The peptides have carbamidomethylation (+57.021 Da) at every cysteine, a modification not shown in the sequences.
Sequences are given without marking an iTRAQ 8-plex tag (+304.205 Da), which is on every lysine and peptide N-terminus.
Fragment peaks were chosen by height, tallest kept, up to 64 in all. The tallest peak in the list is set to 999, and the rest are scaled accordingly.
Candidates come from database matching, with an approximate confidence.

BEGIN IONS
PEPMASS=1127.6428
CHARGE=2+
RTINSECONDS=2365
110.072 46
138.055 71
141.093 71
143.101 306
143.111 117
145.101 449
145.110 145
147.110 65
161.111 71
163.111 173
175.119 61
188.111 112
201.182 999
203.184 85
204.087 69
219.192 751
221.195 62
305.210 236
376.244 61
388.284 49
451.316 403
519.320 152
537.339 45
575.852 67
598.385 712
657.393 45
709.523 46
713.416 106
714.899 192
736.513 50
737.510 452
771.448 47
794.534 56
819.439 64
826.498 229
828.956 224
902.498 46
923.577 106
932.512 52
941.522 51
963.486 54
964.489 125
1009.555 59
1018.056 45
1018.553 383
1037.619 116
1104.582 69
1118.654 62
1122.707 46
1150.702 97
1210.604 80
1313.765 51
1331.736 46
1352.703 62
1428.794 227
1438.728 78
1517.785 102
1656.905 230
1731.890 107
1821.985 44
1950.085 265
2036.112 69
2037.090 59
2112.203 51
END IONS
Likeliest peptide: KGENIYDLDFK - confident, 99%
Modified residues: only the fixed ones; Matched intensity: 42%; Bonds covered: 10 of 10; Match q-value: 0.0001; Measured neutral mass: 2253.271 Da; Termini: one end was not made by the enzyme; Order not fixed by the main ion series: none
Annotated peaks: 305.210 is intact tag, 451.316 is y(1), 575.852 is b(5)^2+, 598.385 is y(2), 657.393 is b(6)^2+, 709.523 is a(1), 713.416 is y(3), 714.899 is b(7)^2+, 737.510 is b(1), 771.448 is b(8)^2+, 794.534 is b(2), 826.498 is y(4), 828.956 is b(9)^2+, 902.498 is b(10)^2+, 923.577 is b(3), 941.522 is y(5), 1037.619 is b(4), 1104.582 is y(6), 1118.654 is precursor-18^2+, 1122.707 is a(5), 1150.702 is b(5), 1313.765 is b(6), 1428.794 is b(7), 1517.785 is y(10), 1656.905 is b(9)

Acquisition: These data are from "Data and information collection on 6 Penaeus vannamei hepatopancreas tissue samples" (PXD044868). The biological material was derived from Penaeus vannamei. Sample conditions: material: hepatopancreas; treatment: white spot syndrome virus infection; time: 12 h post infection. Proteins were digested with trypsin. Data acquired on Q Exactive HF.